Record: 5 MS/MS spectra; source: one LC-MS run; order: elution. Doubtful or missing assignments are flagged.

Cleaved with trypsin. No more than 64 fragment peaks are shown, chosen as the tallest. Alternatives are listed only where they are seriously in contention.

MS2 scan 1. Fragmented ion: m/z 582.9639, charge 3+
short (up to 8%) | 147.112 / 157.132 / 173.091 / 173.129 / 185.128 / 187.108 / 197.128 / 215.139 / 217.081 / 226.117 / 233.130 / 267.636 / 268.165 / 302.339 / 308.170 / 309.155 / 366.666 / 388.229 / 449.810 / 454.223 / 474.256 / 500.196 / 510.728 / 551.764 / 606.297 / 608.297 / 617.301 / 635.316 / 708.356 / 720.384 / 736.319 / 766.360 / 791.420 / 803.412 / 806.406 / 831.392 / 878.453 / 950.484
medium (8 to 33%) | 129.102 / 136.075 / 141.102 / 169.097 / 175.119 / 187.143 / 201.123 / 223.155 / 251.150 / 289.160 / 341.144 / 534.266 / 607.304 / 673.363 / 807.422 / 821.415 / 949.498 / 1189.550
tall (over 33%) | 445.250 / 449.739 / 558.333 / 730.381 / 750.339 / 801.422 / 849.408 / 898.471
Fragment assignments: none
Best candidate: unidentified

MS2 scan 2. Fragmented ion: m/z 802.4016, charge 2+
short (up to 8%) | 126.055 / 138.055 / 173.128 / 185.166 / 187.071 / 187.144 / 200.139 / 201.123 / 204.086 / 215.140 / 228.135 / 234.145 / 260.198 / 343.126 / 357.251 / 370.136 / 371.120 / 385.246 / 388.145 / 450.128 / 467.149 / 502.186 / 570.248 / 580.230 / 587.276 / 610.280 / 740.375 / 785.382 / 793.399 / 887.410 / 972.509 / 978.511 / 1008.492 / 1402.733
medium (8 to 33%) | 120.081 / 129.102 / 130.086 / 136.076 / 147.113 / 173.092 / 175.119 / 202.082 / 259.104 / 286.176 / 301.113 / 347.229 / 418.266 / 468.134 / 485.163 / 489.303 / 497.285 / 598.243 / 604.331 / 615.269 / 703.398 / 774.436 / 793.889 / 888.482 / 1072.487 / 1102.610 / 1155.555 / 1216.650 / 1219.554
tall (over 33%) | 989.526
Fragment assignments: none
Best candidate: not identified

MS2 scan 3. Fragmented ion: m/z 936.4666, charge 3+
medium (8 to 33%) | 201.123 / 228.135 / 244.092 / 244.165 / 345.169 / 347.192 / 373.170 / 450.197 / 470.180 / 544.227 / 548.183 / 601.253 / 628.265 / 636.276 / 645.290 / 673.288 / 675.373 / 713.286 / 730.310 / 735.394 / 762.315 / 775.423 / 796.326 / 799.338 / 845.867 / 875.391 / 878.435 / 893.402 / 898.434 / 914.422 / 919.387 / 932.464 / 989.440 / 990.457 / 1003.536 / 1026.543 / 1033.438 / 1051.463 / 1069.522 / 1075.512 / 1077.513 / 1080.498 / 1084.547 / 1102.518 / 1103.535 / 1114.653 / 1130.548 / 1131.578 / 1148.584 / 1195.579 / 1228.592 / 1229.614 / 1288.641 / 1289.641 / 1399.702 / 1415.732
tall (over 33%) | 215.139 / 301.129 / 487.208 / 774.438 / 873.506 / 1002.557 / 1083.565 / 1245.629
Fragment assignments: 347.192 -> y3, 675.373 -> y6, 774.438 -> y7, 873.506 -> y8, 1002.557 -> y9, 1131.578 -> y10, 1228.592 -> y11-NH3, 1245.629 -> y11, 1415.732 -> y13
Best candidate: ASMP[Oxidation]GMMDTILNLGLNEEVVNTLAEK via the M+1 peak
Match confidence: 30%
Alternative assignments: ASMPGMM[Oxidation]DTILNLGLNEEVVNTLAEK via the M+1 peak 25%; ASMPGM[Oxidation]MDTILNLGLNEEVVNTLAEK via the M+1 peak 20%; ASM[Oxidation]PGMMDTILNLGLNEEVVNTLAEK via the M+1 peak 10%

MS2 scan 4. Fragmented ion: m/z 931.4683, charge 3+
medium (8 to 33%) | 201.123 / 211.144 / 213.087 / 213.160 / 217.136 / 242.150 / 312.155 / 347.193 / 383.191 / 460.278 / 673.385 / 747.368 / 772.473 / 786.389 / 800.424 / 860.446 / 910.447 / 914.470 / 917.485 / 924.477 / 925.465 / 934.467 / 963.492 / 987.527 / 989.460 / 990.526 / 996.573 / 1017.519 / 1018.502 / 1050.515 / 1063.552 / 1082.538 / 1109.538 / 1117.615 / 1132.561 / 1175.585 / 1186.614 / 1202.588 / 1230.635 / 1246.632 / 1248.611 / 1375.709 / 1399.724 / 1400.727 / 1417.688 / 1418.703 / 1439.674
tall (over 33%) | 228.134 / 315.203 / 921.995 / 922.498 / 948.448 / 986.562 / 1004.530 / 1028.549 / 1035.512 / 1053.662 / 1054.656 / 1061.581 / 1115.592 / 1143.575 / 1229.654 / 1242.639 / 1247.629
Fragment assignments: 347.193 -> y3, 460.278 -> y4, 673.385 -> y6, 986.562 -> y9, 1115.592 -> y10, 1202.588 -> y22^2, 1229.654 -> y11, 1242.639 -> y23-NH3^2, 1399.724 -> y13, 1400.727 -> y13 iso1
Best candidate: ASMPGMM[Oxidation]DTILNLGLNEDVVNVLAEK via the M+2 peak
Match confidence: 30%
Alternative assignments: ASMP[Oxidation]GMMDTILNLGLNEDVVNVLAEK via the M+2 peak 30%; ASMPGM[Oxidation]MDTILNLGLNEDVVNVLAEK via the M+2 peak 20%; ASM[Oxidation]PGMMDTILNLGLNEDVVNVLAEK via the M+2 peak 10%

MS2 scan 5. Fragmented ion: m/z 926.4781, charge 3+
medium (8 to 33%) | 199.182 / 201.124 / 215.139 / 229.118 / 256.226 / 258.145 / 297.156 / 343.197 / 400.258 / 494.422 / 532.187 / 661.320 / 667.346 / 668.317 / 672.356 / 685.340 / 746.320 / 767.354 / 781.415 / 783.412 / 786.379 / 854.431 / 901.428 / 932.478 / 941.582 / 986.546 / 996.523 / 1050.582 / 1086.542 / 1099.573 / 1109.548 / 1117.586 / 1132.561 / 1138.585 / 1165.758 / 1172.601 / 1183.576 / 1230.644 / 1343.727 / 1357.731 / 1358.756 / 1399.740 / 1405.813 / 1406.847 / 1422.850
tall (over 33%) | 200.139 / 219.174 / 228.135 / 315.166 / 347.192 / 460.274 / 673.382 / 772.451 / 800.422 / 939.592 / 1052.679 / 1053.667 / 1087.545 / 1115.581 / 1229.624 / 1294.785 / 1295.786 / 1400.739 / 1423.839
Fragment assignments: 258.145 -> y2-H2O, 347.192 -> y3, 460.274 -> y4, 673.382 -> y6, 772.451 -> y7, 986.546 -> y9, 1115.581 -> y10, 1229.624 -> y11, 1399.740 -> y13, 1400.739 -> y13 iso1
Best candidate: ASMPGMMDTILNLGLNEDVVNVLAEK via the M+3 peak
Match confidence: 80%
Alternative assignments: ASMPGMMDTILN[Deamidated]LGLNEDVVNVLAEK via the M+2 peak 5%